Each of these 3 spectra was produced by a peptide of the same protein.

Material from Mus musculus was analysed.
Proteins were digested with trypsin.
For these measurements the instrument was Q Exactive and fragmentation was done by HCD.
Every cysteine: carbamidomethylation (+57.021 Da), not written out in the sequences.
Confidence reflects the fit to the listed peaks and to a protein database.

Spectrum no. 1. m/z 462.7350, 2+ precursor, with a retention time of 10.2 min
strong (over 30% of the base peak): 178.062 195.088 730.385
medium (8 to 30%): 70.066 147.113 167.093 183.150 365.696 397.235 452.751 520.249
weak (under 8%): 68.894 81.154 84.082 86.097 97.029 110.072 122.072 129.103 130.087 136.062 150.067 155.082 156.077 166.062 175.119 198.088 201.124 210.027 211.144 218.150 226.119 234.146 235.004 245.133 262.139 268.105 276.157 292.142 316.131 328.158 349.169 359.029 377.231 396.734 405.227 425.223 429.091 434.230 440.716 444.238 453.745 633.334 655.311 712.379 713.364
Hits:
#1 GHPLGGSGSR | very high
Annotation: 175.119 -> y1 | 520.249 -> y6 | 633.334 -> y7 | 730.385 -> y8 | 365.696 -> y8^2 | 434.230 -> y9^2 | 195.088 -> b2 | 292.142 -> b3 | 405.227 -> b4 | 712.379 -> y8-18 | 713.364 -> y8-17 | 425.223 -> y9-18^2 | 444.238 -> b5-18 | 167.093 -> a2 | 377.231 -> a4 | 183.150 -> int. PL-28 | 211.144 -> int. PL | 70.066 -> imm. P | 86.097 -> imm. L/I | 110.072 -> imm. H

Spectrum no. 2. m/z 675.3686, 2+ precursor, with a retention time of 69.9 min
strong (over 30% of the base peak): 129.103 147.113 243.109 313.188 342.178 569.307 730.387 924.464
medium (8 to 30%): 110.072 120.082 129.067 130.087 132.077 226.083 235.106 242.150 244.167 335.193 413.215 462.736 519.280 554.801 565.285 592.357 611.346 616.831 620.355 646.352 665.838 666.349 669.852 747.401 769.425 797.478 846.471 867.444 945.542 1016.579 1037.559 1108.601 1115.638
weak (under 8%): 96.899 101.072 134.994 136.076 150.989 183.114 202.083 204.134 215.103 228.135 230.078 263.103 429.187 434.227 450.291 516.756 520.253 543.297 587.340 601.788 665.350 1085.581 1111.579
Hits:
#1 GAIALGHPLGGSGSR | very high
Annotation: 520.253 -> y6 | 730.387 -> y8 | 867.444 -> y9 | 434.227 -> y9^2 | 924.464 -> y10 | 462.736 -> y10^2 | 1037.559 -> y11 | 519.280 -> y11^2 | 1108.601 -> y12 | 554.801 -> y12^2 | 611.346 -> y13^2 | 129.067 -> b2 | 242.150 -> b3 | 313.188 -> b4 | 620.355 -> b7 | 101.072 -> a2 | 592.357 -> a7 | 202.083 -> int. GGS | 228.135 -> int. LGG | 110.072 -> imm. H

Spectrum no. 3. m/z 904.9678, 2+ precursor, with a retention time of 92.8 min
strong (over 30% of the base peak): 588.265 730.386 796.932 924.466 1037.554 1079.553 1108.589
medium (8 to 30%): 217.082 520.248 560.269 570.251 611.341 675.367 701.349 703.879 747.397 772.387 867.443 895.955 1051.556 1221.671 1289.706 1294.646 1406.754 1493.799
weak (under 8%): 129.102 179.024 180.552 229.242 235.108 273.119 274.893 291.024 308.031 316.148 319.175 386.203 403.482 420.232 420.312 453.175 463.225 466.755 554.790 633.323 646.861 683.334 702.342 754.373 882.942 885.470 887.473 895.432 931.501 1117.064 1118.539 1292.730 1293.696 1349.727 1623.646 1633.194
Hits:
#1 TN(deam)VSGGAIALGHPLGGSGSR | very high
Annotation: 319.175 -> y3 | 463.225 -> y5 | 520.248 -> y6 | 730.386 -> y8 | 867.443 -> y9 | 924.466 -> y10 | 1037.554 -> y11 | 1108.589 -> y12 | 1221.671 -> y13 | 611.341 -> y13^2 | 646.861 -> y14^2 | 1349.727 -> y15 | 675.367 -> y15^2 | 1406.754 -> y16 | 703.879 -> y16^2 | 1493.799 -> y17 | 747.397 -> y17^2 | 796.932 -> y18^2 | 217.082 -> b2 | 316.148 -> b3 | 588.265 -> b7 | 701.349 -> b8 | 772.387 -> b9 | 885.470 -> b10 | 1079.553 -> b12 | 570.251 -> b7-18 | 683.334 -> b8-18 | 754.373 -> b9-18 | 560.269 -> a7 | 1051.556 -> a12 | 895.955 -> precursor-18^2 | 273.119 -> int. SGGA

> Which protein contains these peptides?
3-ketoacyl-CoA thiolase, mitochondrial (Acaa2, Q8BWT1).

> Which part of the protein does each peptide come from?
TNVSGGAIALGHPLGGSGSR (341-360), GAIALGHPLGGSGSR (346-360), GHPLGGSGSR (351-360).

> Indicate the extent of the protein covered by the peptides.
They account for 20 of the protein's 397 residues (5%).